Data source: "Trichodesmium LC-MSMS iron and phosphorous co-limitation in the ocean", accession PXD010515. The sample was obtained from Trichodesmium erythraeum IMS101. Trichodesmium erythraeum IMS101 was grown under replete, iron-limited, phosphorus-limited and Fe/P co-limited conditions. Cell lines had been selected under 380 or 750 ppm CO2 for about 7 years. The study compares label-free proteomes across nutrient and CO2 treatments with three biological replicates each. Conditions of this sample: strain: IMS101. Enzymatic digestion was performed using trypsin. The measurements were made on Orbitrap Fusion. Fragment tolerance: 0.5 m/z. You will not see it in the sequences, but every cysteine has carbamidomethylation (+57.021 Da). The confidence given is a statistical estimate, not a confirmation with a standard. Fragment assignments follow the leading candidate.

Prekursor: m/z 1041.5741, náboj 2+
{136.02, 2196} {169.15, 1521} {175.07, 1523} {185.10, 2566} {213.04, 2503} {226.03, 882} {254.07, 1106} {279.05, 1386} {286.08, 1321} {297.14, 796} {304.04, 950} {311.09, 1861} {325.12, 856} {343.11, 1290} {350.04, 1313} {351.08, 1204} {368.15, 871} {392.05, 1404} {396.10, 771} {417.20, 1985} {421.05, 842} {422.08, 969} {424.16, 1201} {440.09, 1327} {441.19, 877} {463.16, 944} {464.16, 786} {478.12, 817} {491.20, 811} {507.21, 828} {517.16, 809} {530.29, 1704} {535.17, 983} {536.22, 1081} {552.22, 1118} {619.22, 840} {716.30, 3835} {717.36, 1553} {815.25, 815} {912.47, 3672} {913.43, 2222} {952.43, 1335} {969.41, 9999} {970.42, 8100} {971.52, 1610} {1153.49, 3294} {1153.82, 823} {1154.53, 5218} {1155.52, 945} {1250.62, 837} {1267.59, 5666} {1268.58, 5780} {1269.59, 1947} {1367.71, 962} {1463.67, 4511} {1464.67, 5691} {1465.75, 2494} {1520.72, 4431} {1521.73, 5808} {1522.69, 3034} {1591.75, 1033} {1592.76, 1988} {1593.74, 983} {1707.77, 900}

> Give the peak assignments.
m/z 175.07: y(1) +R
m/z 304.04: y(2) +E
m/z 417.20: y(3) +L
m/z 530.29: y(4) +L
m/z 912.47: y(7) +PVW
m/z 969.41: y(8) +G
m/z 1153.49: y(10) +LA
m/z 1267.59: y(11) +N
m/z 1463.67: y(13) +PV
m/z 1520.72: y(14) +G
m/z 1591.75: y(15) +A
m/z 213.04: b(2) +VL
m/z 491.20: b(4) +YD
m/z 619.22: b(6) +AG
m/z 286.08: y(2)-H2O
m/z 952.43: y(8)-NH3
m/z 185.10: a(2)
m/z 463.16: a(4)
m/z 716.30: y(5) or b(7)
m/z 815.25: b(8) or y(6)
m/z 1250.62: y(11)-NH3 or b(13)-NH3
m/z 136.02: imm(Y)
m/z 913.43: y(7) isotope

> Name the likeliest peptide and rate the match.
{"VLYDAGPVNLAGPVWLLER": 0.99}

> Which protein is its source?
Sulfate adenylyltransferase (sat, Q111K4), residues 148 to 166.